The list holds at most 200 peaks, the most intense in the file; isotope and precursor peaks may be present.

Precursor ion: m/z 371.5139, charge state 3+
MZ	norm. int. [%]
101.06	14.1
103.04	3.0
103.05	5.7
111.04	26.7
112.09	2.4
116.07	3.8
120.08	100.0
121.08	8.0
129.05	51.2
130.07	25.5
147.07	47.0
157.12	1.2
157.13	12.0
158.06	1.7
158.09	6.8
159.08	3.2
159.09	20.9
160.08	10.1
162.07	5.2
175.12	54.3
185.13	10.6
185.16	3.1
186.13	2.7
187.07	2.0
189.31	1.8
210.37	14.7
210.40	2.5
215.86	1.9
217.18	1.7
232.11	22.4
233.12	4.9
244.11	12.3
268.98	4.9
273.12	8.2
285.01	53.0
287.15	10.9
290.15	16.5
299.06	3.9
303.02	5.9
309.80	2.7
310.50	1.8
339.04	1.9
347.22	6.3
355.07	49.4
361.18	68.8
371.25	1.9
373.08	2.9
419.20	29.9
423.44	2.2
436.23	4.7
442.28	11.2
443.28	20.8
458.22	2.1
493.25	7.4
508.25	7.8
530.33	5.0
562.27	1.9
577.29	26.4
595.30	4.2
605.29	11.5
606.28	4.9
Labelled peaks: 175.12 (y1), 290.15 (y2), 361.18 (y3), 508.25 (y4), 419.20 (b3), 158.09 (y1-17), 273.12 (y2-17), 287.15 (b2-17), 458.22 (internal RDW), 112.09 (imm(R-17)), 120.08 (imm(F)), 159.09 (imm(W)), 121.08 (imm(F) 13C)
Match: FRDWFADR
Estimated probability: 99%
Chemical formula: C52H69N15O13
Precursor error: -0.1 ppm
Explained intensity: 39%
Species: Bacillus subtilis
Order not fixed by the main ion series: F1-D3

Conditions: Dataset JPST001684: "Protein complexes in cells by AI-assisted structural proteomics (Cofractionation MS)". The sample was obtained from Bacillus subtilis subsp. subtilis str. 168. Sample conditions: strain: 168. Cleavage enzyme: trypsin. Recorded on Q Exactive.